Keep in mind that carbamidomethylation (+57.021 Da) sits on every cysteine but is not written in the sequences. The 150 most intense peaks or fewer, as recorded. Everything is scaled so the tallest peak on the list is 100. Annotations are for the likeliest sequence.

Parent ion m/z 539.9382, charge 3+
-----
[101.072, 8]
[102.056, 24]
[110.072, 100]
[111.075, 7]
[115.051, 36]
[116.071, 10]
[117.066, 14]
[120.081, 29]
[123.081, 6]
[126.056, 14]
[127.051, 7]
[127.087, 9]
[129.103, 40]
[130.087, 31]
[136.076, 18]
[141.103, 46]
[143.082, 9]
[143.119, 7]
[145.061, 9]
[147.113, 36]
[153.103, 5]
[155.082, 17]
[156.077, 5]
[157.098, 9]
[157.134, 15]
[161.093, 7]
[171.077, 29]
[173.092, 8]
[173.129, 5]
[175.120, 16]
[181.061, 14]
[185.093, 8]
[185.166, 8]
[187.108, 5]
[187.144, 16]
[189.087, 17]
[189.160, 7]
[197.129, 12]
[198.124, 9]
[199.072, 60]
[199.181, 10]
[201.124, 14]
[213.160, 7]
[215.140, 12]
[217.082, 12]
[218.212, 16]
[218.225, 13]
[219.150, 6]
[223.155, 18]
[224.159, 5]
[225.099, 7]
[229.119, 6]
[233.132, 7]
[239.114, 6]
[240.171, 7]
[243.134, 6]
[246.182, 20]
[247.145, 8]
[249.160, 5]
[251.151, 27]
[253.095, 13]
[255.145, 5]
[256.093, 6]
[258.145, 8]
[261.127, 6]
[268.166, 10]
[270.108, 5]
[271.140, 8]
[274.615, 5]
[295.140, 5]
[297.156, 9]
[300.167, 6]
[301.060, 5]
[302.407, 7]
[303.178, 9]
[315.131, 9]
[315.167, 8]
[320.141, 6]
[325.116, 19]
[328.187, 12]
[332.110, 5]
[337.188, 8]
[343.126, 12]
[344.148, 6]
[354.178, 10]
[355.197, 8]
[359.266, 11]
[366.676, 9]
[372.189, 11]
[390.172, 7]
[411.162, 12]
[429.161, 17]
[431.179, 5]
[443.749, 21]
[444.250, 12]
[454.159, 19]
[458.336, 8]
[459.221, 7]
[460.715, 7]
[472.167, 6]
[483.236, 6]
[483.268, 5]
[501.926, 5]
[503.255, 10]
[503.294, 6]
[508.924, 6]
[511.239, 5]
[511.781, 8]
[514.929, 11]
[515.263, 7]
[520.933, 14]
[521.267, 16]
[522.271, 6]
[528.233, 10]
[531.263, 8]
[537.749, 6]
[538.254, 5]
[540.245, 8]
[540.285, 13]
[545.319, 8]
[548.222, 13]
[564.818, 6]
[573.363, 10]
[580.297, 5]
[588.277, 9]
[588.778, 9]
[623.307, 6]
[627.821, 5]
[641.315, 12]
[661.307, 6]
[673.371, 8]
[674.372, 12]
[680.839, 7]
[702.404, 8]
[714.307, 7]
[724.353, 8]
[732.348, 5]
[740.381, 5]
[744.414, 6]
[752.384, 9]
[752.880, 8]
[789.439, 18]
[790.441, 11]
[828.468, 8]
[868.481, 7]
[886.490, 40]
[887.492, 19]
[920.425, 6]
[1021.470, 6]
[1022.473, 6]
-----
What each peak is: 147.11 (y1+) | 246.18 (y2+) | 359.27 (y3+) | 458.34 (y4+) | 573.36 (y5+) | 702.40 (y6+) | 789.44 (y7+) | 886.49 (y8+) | 443.75 (y8++) | 564.82 (y9++) | 217.08 (b2+) | 129.10 (y1-H2O+) | 130.09 (y1-NH3+) | 868.48 (y8-H2O+) | 199.07 (b2-H2O+) | 256.09 (b3-H2O+) | 343.13 (b4-H2O+) | 472.17 (b5-H2O+) | 714.31 (b6-H2O+) | 102.06 (a1+) | 189.09 (a2+) | 328.19 (internal-DVL) | 332.11 (internal-SED) | 344.15 (internal-EDV) | 429.16 (internal-PSED) | 431.18 (internal-SEDV) | 459.22 (internal-SEK[+114.0429]) | 528.23 (internal-PSEDV) | 641.32 (internal-PSEDVL) | 444.25 (y8++ M+1) | 790.44 (y7+ M+1) | 887.49 (y8+ M+1)
Possible sequences:
* ESGSEK[+114.0429]PSEDVLVK (prob. 99%)
Cleavages seen: 10 of 13; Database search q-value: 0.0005; Organism: Homo sapiens; Residues whose order the peaks leave open: E1-S2, G3-E5

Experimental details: Taxon: Homo sapiens. Sample details: strain: U2OS; material: cells; treatment: MG132 (proteasome inhibitor); dose: 10 µM; time: 4 h; medium: DMEM with 10% fetal bovine serum; extract: diGly (K-ε-GG) antibody enrichment; fraction: pool P2. Peptides were produced with trypsin as the protease. Spectra were acquired by HCD fragmentation; the instrument was Q Exactive.